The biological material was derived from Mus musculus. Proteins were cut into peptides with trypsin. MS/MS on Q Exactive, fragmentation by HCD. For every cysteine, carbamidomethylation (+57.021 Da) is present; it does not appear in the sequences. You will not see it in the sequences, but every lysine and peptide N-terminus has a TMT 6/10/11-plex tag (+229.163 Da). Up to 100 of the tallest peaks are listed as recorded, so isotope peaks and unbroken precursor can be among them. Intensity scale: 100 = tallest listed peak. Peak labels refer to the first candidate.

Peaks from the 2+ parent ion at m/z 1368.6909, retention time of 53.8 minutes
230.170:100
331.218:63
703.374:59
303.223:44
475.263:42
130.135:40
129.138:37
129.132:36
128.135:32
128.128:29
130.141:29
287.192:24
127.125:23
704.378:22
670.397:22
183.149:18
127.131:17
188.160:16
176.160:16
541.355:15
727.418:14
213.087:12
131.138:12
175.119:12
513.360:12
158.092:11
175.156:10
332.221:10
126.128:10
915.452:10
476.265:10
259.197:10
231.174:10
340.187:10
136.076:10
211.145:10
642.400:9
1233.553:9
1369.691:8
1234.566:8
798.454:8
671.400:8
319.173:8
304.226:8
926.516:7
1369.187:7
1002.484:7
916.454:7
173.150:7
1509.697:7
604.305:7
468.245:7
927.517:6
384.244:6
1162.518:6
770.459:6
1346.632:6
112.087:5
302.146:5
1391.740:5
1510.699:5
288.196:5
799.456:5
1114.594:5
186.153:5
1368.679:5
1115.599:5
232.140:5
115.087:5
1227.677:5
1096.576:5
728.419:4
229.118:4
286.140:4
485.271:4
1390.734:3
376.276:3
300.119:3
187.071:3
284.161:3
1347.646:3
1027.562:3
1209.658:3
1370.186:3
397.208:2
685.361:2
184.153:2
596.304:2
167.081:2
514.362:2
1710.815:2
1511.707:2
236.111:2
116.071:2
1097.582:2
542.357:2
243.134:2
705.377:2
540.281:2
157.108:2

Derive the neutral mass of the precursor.
Using (m/z − 1.00728) × 2, the mass is 2735.367 Da.

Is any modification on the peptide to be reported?
None to report.

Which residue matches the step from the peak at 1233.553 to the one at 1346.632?
Observed difference: 113.079. Matching residue: leucine or isoleucine (L/I). Residue mass: 113.084.

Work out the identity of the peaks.
230.170 whole tag; 331.218 b1; 703.374 y7; 303.223 a1; 475.263 y5; 130.135 reporter; 129.138 reporter; 129.132 reporter; 128.135 reporter; 128.128 reporter; 130.141 reporter; 127.125 reporter; 704.378 y7 iso1; 670.397 b4; 183.149 internal PL-CO; 127.131 reporter; 541.355 b3; 727.418 b5; 213.087 internal PD; 131.138 reporter; 175.119 y1; 513.360 a3; 158.092 y1-NH3; 332.221 b1 iso1; 126.128 reporter; 915.452 y9; 476.265 y5 iso1; 231.174 whole tag iso1; 340.187 internal PLE; 136.076 imm Y; 211.145 internal PL; 642.400 a4; 1233.553 y12; 1234.566 y12 iso1; 798.454 b6; 671.400 b4 iso1; 319.173 y3; 304.226 a1 iso1; 926.516 b7; 1002.484 y10; 916.454 y9 iso1; 1509.697 y14; 604.305 y6; 468.245 internal PLEGA; 927.517 b7 iso1; 1162.518 y11; 770.459 a6; 1346.632 y13; 112.087 imm R-NH3; 302.146 y3-NH3; 1510.699 y14 iso1; 799.456 b6 iso1; 1114.594 b9; 1115.599 b9 iso1; 232.140 y2; 1227.677 b10; 1096.576 b9-H2O; 728.419 b5 iso1; 229.118 internal VE; 286.140 internal VEG; 1390.734 b11; 300.119 internal SPD; 187.071 internal EG; 1347.646 y13 iso1; 1027.562 b8; 1209.658 b10-H2O; 397.208 internal PLEG; 685.361 y7-H2O; 184.153 internal PL-CO iso1; 596.304 internal PLEGAQ; 514.362 a3 iso1; 1511.707 y14 iso2; 1097.582 b9-H2O iso1; 542.357 b3 iso1; 243.134 internal LE; 705.377 y7 iso2; 157.108 y1-H2O

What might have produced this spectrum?
TPLEGAQTSIYLACSPDVEGVSGR (99%)

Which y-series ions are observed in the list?
y1, y2, y3, y5, y6, y7, y9, y10, y11, y12, y13 and y14.